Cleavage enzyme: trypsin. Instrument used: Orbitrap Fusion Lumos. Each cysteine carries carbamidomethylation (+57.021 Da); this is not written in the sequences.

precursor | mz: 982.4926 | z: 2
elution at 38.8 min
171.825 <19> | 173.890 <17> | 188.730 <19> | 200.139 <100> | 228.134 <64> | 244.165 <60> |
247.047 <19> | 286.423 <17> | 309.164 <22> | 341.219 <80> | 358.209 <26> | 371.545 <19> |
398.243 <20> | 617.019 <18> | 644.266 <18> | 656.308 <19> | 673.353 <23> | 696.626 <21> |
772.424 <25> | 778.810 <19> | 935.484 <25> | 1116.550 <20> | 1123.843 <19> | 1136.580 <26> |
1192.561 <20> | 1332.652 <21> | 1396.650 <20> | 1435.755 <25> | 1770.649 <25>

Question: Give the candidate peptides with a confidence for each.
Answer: NILLNDM(ox)QAYVDSLNPK (99%)

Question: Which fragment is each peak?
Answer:
244.165	y2
358.209	y3
673.353	y6
772.424	y7
935.484	y8
1396.650	y12
228.134	b2
341.219	b3
1192.561	b10
1332.652	y12-CH4SO
200.139	a2

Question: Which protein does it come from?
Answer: Ribosomal protein L11 methyltransferase (prmA, A5FE47), residues 234 to 250.